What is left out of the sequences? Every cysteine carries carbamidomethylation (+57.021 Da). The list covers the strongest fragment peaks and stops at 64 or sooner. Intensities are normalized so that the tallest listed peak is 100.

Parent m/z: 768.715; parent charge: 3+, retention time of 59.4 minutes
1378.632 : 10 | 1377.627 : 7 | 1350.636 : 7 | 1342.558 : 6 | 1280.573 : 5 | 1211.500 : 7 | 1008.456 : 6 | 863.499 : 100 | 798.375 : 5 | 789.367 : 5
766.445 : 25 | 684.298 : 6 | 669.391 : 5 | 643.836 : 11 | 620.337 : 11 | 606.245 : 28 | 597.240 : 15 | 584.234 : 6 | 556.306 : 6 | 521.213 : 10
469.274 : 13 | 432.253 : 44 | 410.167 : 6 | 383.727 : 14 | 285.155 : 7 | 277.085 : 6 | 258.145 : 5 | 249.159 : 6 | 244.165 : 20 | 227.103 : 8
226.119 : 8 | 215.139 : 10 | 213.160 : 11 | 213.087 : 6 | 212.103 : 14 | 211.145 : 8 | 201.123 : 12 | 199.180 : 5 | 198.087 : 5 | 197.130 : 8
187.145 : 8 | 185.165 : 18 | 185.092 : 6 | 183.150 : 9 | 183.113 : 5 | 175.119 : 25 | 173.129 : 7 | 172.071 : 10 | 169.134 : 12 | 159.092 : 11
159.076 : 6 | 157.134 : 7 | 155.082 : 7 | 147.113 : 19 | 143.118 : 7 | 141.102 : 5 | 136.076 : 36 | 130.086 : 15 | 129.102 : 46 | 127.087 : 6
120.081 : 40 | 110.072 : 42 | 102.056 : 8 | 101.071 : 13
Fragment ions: Q immonium 101.071, E immonium 102.056, y1-H2O+ 129.102, y1-NH3+ 130.086, Y immonium 136.076, y1+ 147.113, int VP-CO 169.134, int SL-CO 173.129, int SL-H2O 183.113, int PL-CO 183.150, int SP 185.092, int LV-CO 185.165, int VP 197.130, int SL 201.123, int PL 211.145, b2-CH4SO+ 213.087, int LV 213.160, int PQ 226.119, y2+ 244.165, b2+ 277.085, y7++ 383.727, y8++ 432.253, y4+ 469.274, b8++ 521.213, y5+ 556.306, b10-H2O++ 606.245, int PPLSPQ 620.337, y6+ 669.391, y7+ 766.445, y8+ 863.499
Assignment: M[Oxidation]ESM[Oxidation]NRPYTSLVPPLSPQPK
Assignment confidence: confident, 99%
PTMs: oxidation on M1 and oxidation on M4
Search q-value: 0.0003
Species: Homo sapiens
Observed mass: 2303.123 Da
Order not shown by the fragments: M1-E2, S3-Y8, T9-V12, P17-Q18

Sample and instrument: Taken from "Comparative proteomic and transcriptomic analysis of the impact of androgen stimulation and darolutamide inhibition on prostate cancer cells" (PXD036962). The sample analysed here came from Homo sapiens. The protein sample was treated with trypsin for digestion. MS/MS on Q Exactive Plus, fragmentation by HCD.